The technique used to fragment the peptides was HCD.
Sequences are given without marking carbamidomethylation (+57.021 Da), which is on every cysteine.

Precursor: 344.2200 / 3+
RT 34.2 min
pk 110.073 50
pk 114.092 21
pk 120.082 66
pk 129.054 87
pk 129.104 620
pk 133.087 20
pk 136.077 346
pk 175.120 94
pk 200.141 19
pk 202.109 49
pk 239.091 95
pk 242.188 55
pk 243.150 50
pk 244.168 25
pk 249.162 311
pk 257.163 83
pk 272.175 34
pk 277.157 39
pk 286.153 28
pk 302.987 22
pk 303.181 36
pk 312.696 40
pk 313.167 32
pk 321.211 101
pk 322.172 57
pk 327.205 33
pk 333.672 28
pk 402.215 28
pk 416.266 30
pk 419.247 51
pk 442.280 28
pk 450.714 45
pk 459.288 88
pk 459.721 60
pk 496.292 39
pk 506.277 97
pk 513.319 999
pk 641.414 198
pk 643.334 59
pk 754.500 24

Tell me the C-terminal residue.
R = arginine.

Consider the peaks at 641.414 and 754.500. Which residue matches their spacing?
The separation is 113.086, consistent with leucine or isoleucine (L/I) at residue mass 113.084.

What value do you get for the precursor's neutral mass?
1029.638 Da = 3 × (m/z − 1.00728).

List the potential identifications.
LYLKPIQR (confidence 0.99)

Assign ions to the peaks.
Y immonium 136.077; y1 175.120; internal LK 242.188; a2 249.162; y4²⁺ 257.163; b2 277.157; y2-NH3 286.153; y2 303.181; y5-NH3²⁺ 312.696; y5²⁺ 321.211; y3 416.266; y7²⁺ 459.288; y4-NH3 496.292; y4 513.319; y5 641.414; y6 754.500

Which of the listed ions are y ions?
y1, y2, y3, y4, y5, y6 and y7.

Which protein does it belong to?
Elongation factor 2 (EEF2, P13639), residues 442 to 449.

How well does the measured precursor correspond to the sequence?
The m/z calculates to 344.2184, so the error is +4.5 ppm.

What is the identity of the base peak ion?
The signal at m/z 513.319 corresponds to y4, namely the last 4 residues (PIQR), charge 1+.